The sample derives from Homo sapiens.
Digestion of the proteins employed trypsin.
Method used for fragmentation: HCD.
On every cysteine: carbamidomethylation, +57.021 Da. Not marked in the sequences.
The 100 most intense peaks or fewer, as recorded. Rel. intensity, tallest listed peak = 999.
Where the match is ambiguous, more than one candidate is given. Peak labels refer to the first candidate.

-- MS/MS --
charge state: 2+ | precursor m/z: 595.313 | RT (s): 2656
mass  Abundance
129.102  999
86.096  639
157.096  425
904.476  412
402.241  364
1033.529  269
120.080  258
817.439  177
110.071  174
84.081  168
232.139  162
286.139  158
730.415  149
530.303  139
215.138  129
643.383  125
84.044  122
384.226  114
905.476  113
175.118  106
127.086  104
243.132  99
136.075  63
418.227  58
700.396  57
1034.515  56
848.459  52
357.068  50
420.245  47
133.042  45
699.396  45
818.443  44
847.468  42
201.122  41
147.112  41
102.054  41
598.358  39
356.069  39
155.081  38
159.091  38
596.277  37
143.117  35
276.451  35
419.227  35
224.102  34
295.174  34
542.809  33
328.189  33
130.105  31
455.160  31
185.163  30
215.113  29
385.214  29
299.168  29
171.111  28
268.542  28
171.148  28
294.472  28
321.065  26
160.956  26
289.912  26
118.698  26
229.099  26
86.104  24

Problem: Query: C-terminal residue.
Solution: Arginine, written R.

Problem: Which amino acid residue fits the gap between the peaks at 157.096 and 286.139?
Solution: Gap 129.043: glutamate (E), residue mass 129.043.

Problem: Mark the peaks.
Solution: y1+ (175.118); y2+ (232.139); y4+ (402.241); y5+ (530.303); y6+ (643.383); y7+ (730.415); y8+ (817.439); y9+ (904.476); y10+ (1033.529); b1+ (157.096); b2+ (286.139); y2-NH3+ (215.113); y3-NH3+ (328.189); y4-NH3+ (385.214); a1+ (129.102); internal-GL-CO (143.117); internal-GL (171.111); internal-SL (201.122); internal-LQG (299.168); immonium E-H2O (84.044); immonium L/I (86.096); immonium E (102.054); a1+ iso1 (130.105); y8+ iso1 (818.443); y9+ iso1 (905.476)

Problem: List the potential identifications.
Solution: (carb)-IESSSLQGLGR
ID confidence: 99%